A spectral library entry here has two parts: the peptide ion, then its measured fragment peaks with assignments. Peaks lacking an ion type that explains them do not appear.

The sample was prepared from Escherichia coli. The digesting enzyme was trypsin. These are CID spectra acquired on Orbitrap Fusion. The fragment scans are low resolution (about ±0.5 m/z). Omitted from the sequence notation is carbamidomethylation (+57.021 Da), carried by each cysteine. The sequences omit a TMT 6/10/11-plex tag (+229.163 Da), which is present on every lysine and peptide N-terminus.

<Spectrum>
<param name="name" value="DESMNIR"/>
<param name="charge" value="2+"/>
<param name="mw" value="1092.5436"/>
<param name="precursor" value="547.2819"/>
<mz>175.09 345.20 446.17 474.22 533.25 538.39 561.21 620.32 692.26 749.35 806.44 891.43 919.41</mz>
<RelativeIntensity>0.10 0.22 0.07 0.27 0.09 1.00 0.13 0.33 0.21 0.31 0.75 0.07 0.37</RelativeIntensity>
<ion>"y1" "b1" "a2" "b2" "y4 or a3" "parent-H2O^2" "b3" "y5" "b4" "y6" "b5" "a6" "b6"</ion>
</Spectrum>
Posterior probability: 0.99

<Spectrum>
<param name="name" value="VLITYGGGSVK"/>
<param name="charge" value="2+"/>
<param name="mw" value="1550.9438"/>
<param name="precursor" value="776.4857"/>
<mz>301.30 329.18 376.22 442.33 555.35 656.44 676.44 733.40 767.61 801.44 819.45 820.42 876.56 896.50 933.47 997.55 1077.60 1110.60 1158.57 1176.54 1223.79</mz>
<RelativeIntensity>0.13 0.23 0.41 0.61 0.49 0.49 0.30 0.73 0.82 0.21 0.20 0.13 0.18 0.60 0.15 1.00 0.14 0.52 0.20 0.43 0.70</RelativeIntensity>
<ion>"a1" "b1" "y1" "b2" "b3" "b4" "y5" "y6" "parent-H2O^2" "b5-H2O" "b5" "b5 13C" "b6" "y7" "b7" "y8" "b9" "y9" "b10-H2O" "b10" "y10"</ion>
</Spectrum>
Posterior probability: 0.99

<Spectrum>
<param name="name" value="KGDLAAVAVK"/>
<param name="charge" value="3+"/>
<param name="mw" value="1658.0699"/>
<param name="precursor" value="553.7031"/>
<mz>376.24 377.26 380.31 436.93 458.20 472.46 475.42 507.93 546.35 557.45 592.92 642.62 645.43 716.40 717.59 731.39 742.45 787.54 900.56 901.54 1014.63</mz>
<RelativeIntensity>0.34 0.05 0.94 0.13 0.06 0.48 0.38 1.00 0.42 0.08 0.57 0.19 0.22 0.15 0.05 0.05 0.06 0.07 0.27 0.08 0.04</RelativeIntensity>
<ion>"y1" "y1 13C" "b3^2" "b4^2" "y2-NH3" "b5^2" "y2" "b6^2" "y3" "b7^2" "b8^2" "b9^2" "y4" "y5" "y5 13C" "a3" "b3-NH3" "y6" "y7" "y7 13C" "b6"</ion>
</Spectrum>
Posterior probability: 0.99

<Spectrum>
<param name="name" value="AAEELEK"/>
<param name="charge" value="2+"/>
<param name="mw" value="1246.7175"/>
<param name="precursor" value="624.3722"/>
<mz>273.16 301.20 344.19 372.31 376.25 377.14 473.41 501.29 505.25 602.30 615.28 618.48 630.33 715.44 729.34 743.37 747.47 844.52 858.38 872.47 873.45 876.48 947.51 948.35</mz>
<RelativeIntensity>0.19 0.43 0.09 0.37 0.88 0.08 0.17 0.85 0.40 0.24 0.49 0.69 0.28 0.11 0.17 0.51 0.68 0.09 0.14 1.00 0.09 0.69 0.99 0.20</RelativeIntensity>
<ion>"a1" "b1" "a2" "b2" "y1" "y1 13C" "a3" "b3" "y2" "a4" "parent-H2O^2" "y3" "b4" "a5" "y4-H2O" "b5" "y4" "a6" "y5-H2O" "b6" "b6 13C" "y5" "y6" "y6 13C"</ion>
</Spectrum>
Posterior probability: 0.99

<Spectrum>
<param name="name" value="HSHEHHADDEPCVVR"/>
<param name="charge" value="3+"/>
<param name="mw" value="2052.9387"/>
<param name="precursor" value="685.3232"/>
<mz>497.76 533.12 563.36 590.93 599.22 630.29 631.22 639.15 648.41 667.89 712.66 720.27 759.36 801.23 857.40 858.20 874.35 875.30 989.32 990.19 1060.46 1061.47 1197.36 1198.43</mz>
<RelativeIntensity>0.21 0.26 0.11 0.97 0.48 0.68 0.11 0.09 1.00 0.88 0.34 0.44 0.54 0.10 0.70 0.18 0.49 0.08 0.40 0.21 0.75 0.26 0.15 0.09</RelativeIntensity>
<ion>"b6^2" "y4 or b7^2" "y14^3 or a3" "b8^2" "y10^2" "y5" "y5 13C" "b9-H2O^2" "b9^2" "y11^2" "b10^2" "b4" "y6" "y13^2" "b5" "b5 13C" "y7" "y7 13C" "y8" "y8 13C" "y9" "y9 13C" "y10" "y10 13C"</ion>
</Spectrum>
Posterior probability: 0.99